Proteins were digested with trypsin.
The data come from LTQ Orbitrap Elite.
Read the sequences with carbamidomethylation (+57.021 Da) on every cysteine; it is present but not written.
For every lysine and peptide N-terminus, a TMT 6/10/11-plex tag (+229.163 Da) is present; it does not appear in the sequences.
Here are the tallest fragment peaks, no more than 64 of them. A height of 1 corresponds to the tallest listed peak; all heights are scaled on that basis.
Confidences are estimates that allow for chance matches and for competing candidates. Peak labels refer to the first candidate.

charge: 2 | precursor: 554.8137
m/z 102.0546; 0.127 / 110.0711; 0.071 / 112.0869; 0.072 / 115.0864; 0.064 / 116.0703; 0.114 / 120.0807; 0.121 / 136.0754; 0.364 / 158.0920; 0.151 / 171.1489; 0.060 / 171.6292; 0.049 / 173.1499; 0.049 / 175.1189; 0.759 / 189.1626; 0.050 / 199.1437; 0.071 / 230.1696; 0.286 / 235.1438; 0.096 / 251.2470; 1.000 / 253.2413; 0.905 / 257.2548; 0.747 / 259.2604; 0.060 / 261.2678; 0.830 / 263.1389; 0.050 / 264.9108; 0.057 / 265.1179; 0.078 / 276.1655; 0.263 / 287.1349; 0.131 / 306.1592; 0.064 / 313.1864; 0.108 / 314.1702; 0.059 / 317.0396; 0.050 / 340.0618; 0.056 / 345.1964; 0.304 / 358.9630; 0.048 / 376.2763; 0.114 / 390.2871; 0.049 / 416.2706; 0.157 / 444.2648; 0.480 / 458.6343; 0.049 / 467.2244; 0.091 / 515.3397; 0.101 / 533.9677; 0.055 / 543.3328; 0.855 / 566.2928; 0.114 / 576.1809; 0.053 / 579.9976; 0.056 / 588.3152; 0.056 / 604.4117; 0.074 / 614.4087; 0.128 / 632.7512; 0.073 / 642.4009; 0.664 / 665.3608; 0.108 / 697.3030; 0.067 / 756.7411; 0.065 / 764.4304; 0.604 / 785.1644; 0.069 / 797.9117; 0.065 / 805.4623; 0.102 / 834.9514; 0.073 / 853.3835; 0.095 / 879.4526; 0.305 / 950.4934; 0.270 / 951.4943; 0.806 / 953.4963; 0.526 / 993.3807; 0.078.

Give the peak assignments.
mz,ion
175.1189,y1
467.2244,y3
566.2928,y4
665.3608,y5
764.4304,y6
345.1964,b1
444.2648,b2
543.3328,b3
642.4009,b4
805.4623,b5
158.0920,y1-NH3
287.1349,y2-NH3
416.2706,a2
515.3397,a3
614.4087,a4
102.0546,Imm-E
112.0869,Imm-R-NH3
136.0754,Imm-Y
230.1696,cleaved tag

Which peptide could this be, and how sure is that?
#1 DVVVYER (confident, 99%)